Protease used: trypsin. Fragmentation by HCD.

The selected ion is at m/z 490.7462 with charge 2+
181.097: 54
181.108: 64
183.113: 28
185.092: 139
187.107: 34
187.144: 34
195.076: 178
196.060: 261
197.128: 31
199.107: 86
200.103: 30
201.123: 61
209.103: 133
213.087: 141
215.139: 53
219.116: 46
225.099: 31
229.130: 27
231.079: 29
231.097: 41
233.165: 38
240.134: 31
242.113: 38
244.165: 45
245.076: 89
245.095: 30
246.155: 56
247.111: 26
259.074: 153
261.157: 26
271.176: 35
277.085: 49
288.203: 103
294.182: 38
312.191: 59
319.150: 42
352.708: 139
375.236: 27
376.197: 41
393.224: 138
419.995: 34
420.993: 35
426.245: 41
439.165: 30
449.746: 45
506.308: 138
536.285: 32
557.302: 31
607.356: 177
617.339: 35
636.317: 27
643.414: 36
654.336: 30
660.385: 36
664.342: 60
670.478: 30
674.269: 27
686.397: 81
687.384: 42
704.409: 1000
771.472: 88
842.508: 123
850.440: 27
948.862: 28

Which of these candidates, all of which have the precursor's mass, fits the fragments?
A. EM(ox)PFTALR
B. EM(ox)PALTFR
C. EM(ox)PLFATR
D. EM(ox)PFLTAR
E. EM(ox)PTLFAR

Answer: E
Matched b and y ions stand at 5 for A, 4 for B, 4 for C, 5 for D and 7 for E.

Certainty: secure
Annotation: 181.097: PT-18 internal, 187.144: TL-28 internal, 197.128: TL-18 internal, 199.107: PT internal, 213.087: b2-64, 215.139: TL internal, 229.130: y2-17, 233.165: LF-28 internal, 245.095: M(ox)P internal, 246.155: y2, 259.074: b2-18, 261.157: LF internal, 277.085: b2, 294.182: PTL-18 internal, 312.191: PTL internal, 352.708: y6^2, 376.197: y3-17, 393.224: y3, 506.308: y4, 607.356: y5, 686.397: y6-18, 687.384: y6-17, 704.409: y6